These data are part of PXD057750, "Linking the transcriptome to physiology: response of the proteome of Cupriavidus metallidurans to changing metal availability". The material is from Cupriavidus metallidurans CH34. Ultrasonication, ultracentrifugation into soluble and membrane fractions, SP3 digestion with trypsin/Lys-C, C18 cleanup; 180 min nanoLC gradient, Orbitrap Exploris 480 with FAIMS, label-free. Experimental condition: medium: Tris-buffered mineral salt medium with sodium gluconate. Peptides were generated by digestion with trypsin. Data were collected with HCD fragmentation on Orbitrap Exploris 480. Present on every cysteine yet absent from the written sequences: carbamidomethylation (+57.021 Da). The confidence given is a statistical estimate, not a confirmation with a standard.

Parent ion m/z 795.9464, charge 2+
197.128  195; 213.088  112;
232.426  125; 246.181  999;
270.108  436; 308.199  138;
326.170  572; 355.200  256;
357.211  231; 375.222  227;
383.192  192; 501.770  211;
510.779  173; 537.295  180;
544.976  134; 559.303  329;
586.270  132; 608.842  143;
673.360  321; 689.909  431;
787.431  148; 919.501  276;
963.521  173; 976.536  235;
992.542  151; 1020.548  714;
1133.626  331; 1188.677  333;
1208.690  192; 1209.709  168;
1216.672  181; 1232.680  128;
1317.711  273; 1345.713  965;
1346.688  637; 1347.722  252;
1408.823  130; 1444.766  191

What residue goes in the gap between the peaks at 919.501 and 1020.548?
Observed 101.047, residue mass 101.048, matched to threonine (T).

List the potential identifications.
PDGLPRPSVTPVEVK (0.99)

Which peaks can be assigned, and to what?
int. PV at 197.128, b2 at 213.088, y2 at 246.181, b3 at 270.108, int. PVE at 326.170, a4 at 355.200, y3-H2O at 357.211, y3 at 375.222, b4 at 383.192, b10-H2O++ at 501.770, b10++ at 510.779, b11++ at 559.303, b12++ at 608.842, b13++ at 673.360, y13++ at 689.909, parent-NH3++ at 787.431, b9 at 919.501, b10 at 1020.548, a12 at 1188.677, y11 at 1208.690, b12 at 1216.672, a13 at 1317.711, b13 at 1345.713, b14 at 1444.766